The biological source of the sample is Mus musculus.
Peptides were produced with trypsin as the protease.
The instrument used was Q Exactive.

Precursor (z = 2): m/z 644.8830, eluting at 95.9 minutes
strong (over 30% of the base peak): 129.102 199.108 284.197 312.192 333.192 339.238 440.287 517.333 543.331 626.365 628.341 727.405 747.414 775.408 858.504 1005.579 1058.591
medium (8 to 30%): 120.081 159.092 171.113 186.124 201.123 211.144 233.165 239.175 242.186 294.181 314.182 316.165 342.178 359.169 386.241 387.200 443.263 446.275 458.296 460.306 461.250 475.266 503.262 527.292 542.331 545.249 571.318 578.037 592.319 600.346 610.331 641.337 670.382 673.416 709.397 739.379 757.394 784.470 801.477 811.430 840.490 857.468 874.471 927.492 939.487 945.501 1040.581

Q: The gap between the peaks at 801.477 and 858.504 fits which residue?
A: A gap of 57.027 fits glycine (G), residue mass 57.021.

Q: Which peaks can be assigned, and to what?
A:
y4 460.306
y5 +G 517.333
y7 +GV 673.416
y9 +GA 801.477
y10 +G 858.504
y11 +F 1005.579
b2 +IG 171.113
b3 +L 284.197
b12 1058.591
y9-NH3 784.470
y10-H2O 840.490
b6-H2O 527.292
b12-H2O 1040.581
VGKT internal 386.241
imm(F) 120.081

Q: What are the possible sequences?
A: IGLFGGAGVGKTVL
Assignment confidence: 0.99

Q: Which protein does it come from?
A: ATP synthase F(1) complex catalytic subunit beta, mitochondrial (Atp5f1b, P56480), residues 202 to 215.